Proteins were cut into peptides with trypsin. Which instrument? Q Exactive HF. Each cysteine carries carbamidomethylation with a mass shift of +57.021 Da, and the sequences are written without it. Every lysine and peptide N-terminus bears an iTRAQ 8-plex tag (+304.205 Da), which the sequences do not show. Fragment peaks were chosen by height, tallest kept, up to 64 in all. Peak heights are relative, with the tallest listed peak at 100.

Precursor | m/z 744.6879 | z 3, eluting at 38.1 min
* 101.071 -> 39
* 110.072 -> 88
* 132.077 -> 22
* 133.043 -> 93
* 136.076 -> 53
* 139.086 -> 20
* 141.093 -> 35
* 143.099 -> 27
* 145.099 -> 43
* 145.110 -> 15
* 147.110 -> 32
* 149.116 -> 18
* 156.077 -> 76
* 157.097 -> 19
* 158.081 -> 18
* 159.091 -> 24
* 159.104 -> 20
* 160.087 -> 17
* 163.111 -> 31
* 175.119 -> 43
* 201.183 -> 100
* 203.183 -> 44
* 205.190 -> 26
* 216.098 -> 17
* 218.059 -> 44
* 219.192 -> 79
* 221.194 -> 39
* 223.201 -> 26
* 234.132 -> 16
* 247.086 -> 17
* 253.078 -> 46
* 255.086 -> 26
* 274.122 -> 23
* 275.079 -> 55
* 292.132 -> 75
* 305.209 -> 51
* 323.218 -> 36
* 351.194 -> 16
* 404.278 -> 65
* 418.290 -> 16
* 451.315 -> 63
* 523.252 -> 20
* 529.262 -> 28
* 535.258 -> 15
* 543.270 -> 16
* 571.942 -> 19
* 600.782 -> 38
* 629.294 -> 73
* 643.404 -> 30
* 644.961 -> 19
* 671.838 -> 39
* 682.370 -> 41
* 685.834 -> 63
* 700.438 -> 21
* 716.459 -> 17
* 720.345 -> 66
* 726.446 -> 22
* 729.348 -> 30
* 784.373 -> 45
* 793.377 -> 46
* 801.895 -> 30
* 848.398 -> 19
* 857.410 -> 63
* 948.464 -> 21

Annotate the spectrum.
y2 +CL: 292.132
b1 +V: 404.278
b3 +YD: 682.370
b5 +HE: 948.464
b6++ +H: 543.270
b7++ +D: 600.782
b8++ +G: 629.294
b9++ +L: 685.834
b10++ +S: 729.348
b11++ +Q: 793.377
b12++ +Q: 857.410
y2-H2O: 274.122
b10-H2O++: 720.345
b11-H2O++: 784.373
b12-H2O++: 848.398
int GGC: 275.079
Imm-Q: 101.071
Imm-H: 110.072
Imm-C(cam): 133.043
Imm-Y: 136.076

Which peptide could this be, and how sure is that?
#1 VYDHEHDGLSQQLGGCL - 99%